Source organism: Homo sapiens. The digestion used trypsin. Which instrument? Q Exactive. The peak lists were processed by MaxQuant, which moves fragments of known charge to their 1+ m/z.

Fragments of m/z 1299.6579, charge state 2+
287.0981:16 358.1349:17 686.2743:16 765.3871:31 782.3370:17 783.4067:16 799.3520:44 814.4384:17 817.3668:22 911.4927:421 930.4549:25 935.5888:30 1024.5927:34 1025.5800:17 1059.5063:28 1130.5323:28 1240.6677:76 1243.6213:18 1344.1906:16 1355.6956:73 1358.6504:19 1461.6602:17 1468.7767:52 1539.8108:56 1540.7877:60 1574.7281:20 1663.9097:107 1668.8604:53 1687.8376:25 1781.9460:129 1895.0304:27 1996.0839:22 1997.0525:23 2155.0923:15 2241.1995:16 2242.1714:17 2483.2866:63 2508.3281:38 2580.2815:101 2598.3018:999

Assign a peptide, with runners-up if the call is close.
DGNASGTTLLEALDCILPPTRPTDK - 99%

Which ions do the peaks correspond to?
y7 = 814.4384, y8 +P = 911.4927, y9 +L = 1024.5927, y11 +CI = 1240.6677, y12 +D = 1355.6956, y13 +L = 1468.7767, y14 +A = 1539.8108, y15 +E = 1668.8604, y16 +L = 1781.9460, y17 +L = 1895.0304, y18 +T = 1996.0839, y21 +SGT = 2241.1995, y24 +GNA = 2483.2866, b3 +DGN = 287.0981, b4 +A = 358.1349, b9 = 817.3668, b10 +L = 930.4549, b11 +E = 1059.5063, b12 +A = 1130.5323, b13 +L = 1243.6213, b14 +D = 1358.6504, b15 +C = 1461.6602, b16 +I = 1574.7281, b17 +L = 1687.8376, b8-H2O = 686.2743, b9-H2O = 799.3520, p = 2598.3018